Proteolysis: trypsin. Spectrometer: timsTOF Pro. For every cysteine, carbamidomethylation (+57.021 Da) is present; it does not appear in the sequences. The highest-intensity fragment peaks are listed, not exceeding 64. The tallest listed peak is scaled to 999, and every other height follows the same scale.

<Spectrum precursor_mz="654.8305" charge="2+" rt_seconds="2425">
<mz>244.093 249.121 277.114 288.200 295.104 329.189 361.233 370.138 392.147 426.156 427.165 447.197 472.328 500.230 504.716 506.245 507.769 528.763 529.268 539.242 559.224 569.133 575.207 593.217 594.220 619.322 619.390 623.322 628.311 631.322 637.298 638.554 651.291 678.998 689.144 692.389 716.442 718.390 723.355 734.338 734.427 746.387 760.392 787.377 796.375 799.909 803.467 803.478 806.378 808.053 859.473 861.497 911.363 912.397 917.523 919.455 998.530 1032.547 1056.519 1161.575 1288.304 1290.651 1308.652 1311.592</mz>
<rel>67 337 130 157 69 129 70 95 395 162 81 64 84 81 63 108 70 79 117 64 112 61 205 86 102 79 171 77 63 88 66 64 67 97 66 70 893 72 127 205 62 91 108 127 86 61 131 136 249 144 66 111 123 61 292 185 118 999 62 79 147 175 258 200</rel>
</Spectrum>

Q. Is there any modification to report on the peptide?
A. Negative.

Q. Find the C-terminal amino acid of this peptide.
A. R, that is, arginine.

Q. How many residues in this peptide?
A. 12 residues.

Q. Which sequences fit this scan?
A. FEDGGSPFALIR
Assignment confidence: very high, 99%

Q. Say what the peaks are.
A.
288.200 → y2+ +IR
472.328 → y4+ +AL
619.390 → y5+ +F
716.442 → y6+ +P
803.478 → y7+ +S
917.523 → y9+ +GG
1032.547 → y10+ +D
1161.575 → y11+ +E
277.114 → b2+ +FE
392.147 → b3+ +D
593.217 → b6+ +GGS
507.769 → y10-H2O++
575.207 → b6-H2O+
249.121 → a2+
1308.652 → precursor+

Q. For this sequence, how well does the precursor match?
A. theoretical_mz=654.8328; error=-3.5 ppm.

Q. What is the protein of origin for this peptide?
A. PAS-containing EAL phosphodiesterase (CCNA_01140, A0A0H3C782), residues 314 to 325.

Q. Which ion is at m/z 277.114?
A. What appears at m/z 277.114 is b2+, namely the first 2 residues (FE), charge 1+.

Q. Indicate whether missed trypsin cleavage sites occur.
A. Count: 0.